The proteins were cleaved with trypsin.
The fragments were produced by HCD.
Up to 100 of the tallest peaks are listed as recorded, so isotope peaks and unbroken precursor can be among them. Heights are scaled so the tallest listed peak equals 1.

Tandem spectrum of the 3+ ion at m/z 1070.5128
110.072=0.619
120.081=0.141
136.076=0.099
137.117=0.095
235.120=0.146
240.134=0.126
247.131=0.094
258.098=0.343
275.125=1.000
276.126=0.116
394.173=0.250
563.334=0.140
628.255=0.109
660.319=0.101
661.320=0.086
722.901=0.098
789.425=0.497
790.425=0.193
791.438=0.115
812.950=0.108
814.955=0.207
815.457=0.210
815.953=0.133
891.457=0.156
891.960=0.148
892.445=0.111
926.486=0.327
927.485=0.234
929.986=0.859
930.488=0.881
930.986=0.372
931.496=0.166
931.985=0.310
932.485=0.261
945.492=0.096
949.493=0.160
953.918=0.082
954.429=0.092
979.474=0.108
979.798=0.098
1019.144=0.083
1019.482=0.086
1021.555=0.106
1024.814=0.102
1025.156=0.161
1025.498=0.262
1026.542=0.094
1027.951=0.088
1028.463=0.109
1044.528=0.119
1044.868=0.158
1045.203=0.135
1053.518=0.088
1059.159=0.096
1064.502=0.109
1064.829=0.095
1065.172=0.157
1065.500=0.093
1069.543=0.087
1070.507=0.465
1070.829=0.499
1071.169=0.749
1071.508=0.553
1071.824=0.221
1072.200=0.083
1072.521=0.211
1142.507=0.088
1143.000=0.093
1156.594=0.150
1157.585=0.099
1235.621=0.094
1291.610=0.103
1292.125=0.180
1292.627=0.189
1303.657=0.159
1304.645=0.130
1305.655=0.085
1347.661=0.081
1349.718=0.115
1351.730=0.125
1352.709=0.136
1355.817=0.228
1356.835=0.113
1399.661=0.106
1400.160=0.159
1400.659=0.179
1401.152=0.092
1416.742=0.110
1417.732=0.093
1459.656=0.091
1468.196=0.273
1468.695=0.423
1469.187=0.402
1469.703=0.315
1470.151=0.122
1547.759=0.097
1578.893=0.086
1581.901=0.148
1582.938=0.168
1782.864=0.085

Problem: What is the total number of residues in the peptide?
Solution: 27 residues long.

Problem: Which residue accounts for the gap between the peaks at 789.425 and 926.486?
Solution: The step is 137.061; histidine (H) has residue mass 137.059 and matches it.

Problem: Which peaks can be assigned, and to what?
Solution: [(110.072, "immonium H"), (120.081, "immonium F"), (136.076, "immonium Y"), (235.120, "int. PH"), (247.131, "a2"), (275.125, "b2"), (276.126, "b2 isotope"), (394.173, "b3-H2O"), (563.334, "y4"), (628.255, "b5"), (789.425, "y6"), (790.425, "y6 isotope"), (891.457, "y14 2+"), (891.960, "y14 2+ isotope"), (926.486, "y7"), (927.485, "y7 isotope"), (953.918, "b17 2+"), (1024.814, "y26 3+"), (1025.156, "y26 3+ isotope"), (1025.498, "y26 3+ 2nd isotope"), (1064.502, "p-H2O 3+"), (1064.829, "p-H2O 3+ isotope"), (1065.172, "p-H2O 3+ 2nd isotope"), (1065.500, "p-H2O 3+ 3rd isotope"), (1070.507, "p 3+"), (1142.507, "b20 2+"), (1143.000, "b20 2+ isotope"), (1156.594, "y9"), (1291.610, "y22 2+"), (1303.657, "y10"), (1399.661, "y24 2+"), (1400.160, "y24 2+ isotope"), (1400.659, "y24 2+ 2nd isotope"), (1401.152, "y24 2+ 3rd isotope"), (1416.742, "y11"), (1459.656, "y25-NH3 2+"), (1468.196, "y25 2+"), (1468.695, "y25 2+ isotope"), (1469.187, "y25 2+ 2nd isotope"), (1547.759, "y12")]

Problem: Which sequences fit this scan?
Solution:
1. HHHTDGAYFGTGFPHMLFMVHPEYRPK [99%]